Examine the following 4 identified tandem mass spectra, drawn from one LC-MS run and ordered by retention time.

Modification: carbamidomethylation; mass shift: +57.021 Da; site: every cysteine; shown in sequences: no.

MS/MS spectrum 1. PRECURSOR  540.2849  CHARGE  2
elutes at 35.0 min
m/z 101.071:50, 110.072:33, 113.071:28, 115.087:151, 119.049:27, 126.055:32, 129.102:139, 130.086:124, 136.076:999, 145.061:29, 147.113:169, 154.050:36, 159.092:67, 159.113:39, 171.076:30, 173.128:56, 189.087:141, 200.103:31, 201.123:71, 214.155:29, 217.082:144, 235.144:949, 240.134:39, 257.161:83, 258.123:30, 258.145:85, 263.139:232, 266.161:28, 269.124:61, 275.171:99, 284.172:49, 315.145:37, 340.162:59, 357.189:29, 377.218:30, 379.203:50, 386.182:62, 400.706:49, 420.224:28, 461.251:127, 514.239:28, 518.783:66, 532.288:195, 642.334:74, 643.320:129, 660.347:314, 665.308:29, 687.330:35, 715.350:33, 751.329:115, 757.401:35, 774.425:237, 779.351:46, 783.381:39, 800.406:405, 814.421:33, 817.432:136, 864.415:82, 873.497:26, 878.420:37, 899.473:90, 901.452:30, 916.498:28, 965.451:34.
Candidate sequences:
1) YVR[Deamidated]QAWQK, probability 0.99
Formula: C50H74N14O13; Theoretical neutral mass: 1078.5560 Da; Explained intensity: 69%; Protein match: Large ribosomal subunit protein eL14 (RPL14, P50914); Location: 72-79; Neutral mass: 1078.555 Da; Order not fixed by the main ion series: none
Peak labels:
Q immonium	101.07
y1-H2O	129.10
y1-NH3	130.09
Y immonium	136.08
y1	147.11
W immonium	159.09
internal QA	200.10
a2	235.14
y2-H2O	257.16
internal AW	258.12
y2-NH3	258.15
b2	263.14
y2	275.17
internal WQ	315.15
internal R[Deamidated]QA	357.19
internal QAW	386.18
y6-NH3²⁺	400.71
b3	420.22
y3	461.25
internal QAWQ	514.24
y4	532.29
y5-NH3	643.32
y5	660.35
y6-NH3	800.41
y6	817.43
y7-NH3	899.47
y7	916.50

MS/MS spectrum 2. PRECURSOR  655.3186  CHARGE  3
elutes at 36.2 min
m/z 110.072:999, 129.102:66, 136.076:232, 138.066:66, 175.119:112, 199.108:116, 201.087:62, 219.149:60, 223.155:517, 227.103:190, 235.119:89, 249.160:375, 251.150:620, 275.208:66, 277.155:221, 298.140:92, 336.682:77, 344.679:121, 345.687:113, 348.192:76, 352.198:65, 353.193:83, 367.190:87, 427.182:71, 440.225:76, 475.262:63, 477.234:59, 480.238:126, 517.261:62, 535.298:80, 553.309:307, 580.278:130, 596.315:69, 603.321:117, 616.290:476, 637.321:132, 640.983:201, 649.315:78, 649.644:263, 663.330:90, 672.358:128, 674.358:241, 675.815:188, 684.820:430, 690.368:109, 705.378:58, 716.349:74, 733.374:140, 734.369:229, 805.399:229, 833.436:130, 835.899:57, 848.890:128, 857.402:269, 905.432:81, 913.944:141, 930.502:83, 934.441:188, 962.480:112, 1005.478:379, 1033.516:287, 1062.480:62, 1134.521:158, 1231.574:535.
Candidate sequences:
1) HLTSR[Deamidated]HPEAEMAQNSVR, probability 0.98
Formula: C80H130N28O28S; Theoretical neutral mass: 1962.9330 Da; Explained intensity: 67%; Protein match: Junction plakoglobin (JUP, P14923); Location: 461-477; Neutral mass: 1962.934 Da; Order not fixed by the main ion series: S4-R5, N14-V16
Peak labels:
H immonium	110.07
y1	175.12
internal PE-CO	199.11
internal EA	201.09
a2	223.16
internal PE	227.10
internal HP	235.12
b2	251.15
internal PEA	298.14
b3	352.20
b6²⁺	367.19
internal PEAE	427.18
y4	475.26
b8²⁺	480.24
b10²⁺	580.28
b5	596.32
y5	603.32
y11²⁺	616.29
p-H2O³⁺	649.32
p-NH3³⁺	649.64
y6	674.36
y12-H2O²⁺	675.82
y12²⁺	684.82
a6	705.38
b6-NH3	716.35
b6	733.37
y7	805.40
y15-NH3²⁺	848.89
y15²⁺	857.40
y16-NH3²⁺	905.43
y16²⁺	913.94
y8	934.44
y9	1005.48
y10	1134.52
y11	1231.57

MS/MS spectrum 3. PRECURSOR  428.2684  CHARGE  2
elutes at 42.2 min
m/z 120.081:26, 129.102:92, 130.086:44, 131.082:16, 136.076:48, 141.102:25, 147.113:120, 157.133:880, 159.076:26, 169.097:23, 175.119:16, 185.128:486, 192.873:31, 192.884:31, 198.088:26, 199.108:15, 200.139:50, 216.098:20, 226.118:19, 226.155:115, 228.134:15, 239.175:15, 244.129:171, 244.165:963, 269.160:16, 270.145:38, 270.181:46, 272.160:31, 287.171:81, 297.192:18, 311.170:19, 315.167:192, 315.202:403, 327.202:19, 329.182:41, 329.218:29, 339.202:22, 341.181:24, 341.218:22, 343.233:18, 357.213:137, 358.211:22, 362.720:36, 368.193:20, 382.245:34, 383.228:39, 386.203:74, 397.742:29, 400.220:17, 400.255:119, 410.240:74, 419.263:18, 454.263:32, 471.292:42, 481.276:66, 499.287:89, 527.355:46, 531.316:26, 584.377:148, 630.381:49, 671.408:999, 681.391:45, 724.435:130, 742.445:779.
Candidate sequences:
1) IASGVIAPK, probability 0.99
Formula: C39H70N10O11; Theoretical neutral mass: 854.5226 Da; Explained intensity: 84%; Protein match: Transmembrane protease serine 11A (TMPRSS11A, Q6ZMR5); Location: 187-195; Neutral mass: 854.522 Da; Order not fixed by the main ion series: V5-I6
Peak labels:
y1-H2O	129.10
y1-NH3	130.09
internal AS-CO	131.08
internal AP-CO	141.10
y1	147.11
a2	157.13
internal AS	159.08
internal AP	169.10
b2	185.13
internal ASG-H2O	198.09
internal ASG	216.10
internal SGV-H2O	226.12
y2-H2O	226.16
internal SGV	244.13
y2	244.17
internal GVI	270.18
b3	272.16
y3-H2O	297.19
b4-H2O	311.17
internal ASGV	315.17
y3	315.20
y7-H2O²⁺	327.20
b4	329.18
internal GVIA	341.22
internal SGVI	357.21
y8-H2O²⁺	362.72
b5-H2O	410.24
p-H2O²⁺	419.26
y5	527.36
y6	584.38
y7	671.41
y8-H2O	724.44
y8	742.45

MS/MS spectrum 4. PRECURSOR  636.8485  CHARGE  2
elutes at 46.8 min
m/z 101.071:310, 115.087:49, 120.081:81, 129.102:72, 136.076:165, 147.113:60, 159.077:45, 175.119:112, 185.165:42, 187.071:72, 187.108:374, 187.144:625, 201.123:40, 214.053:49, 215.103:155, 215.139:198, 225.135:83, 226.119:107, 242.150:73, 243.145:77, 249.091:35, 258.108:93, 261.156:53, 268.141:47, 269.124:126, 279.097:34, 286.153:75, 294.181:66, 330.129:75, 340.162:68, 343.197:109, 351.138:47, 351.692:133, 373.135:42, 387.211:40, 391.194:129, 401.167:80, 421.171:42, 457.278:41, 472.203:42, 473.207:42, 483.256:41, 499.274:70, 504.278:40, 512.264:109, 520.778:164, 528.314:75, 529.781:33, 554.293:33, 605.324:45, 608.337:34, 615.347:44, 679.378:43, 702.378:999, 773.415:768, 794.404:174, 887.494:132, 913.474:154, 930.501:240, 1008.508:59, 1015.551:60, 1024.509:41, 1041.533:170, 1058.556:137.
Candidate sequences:
1) TLQR[Deamidated]APTISER, probability 0.99
Formula: C53H93N17O19; Theoretical neutral mass: 1271.6834 Da; Explained intensity: 59%; Protein match: Serine/threonine-protein kinase OSR1 (OXSR1, O95747); Location: 304-314; Neutral mass: 1271.682 Da; Order not fixed by the main ion series: T1-L2, S9-E10
Peak labels:
Q immonium	101.07
y1	175.12
a2	187.14
internal IS	201.12
b2	215.14
internal LQ	242.15
y2-H2O	286.15
b3	343.20
y6²⁺	351.69
y7²⁺	387.21
y3	391.19
b4-NH3	483.26
y4	504.28
y9-H2O²⁺	520.78
y9²⁺	529.78
b5-NH3	554.29
y5	605.32
y6	702.38
y7	773.42
y8-NH3	913.47
y8	930.50
y9-NH3	1041.53
y9	1058.56

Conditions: The biological source of the sample is Homo sapiens. Sample details: material: saliva; clinical group: healthy; fraction: 8. Proteins were cut into peptides with trypsin. Fragmented using HCD.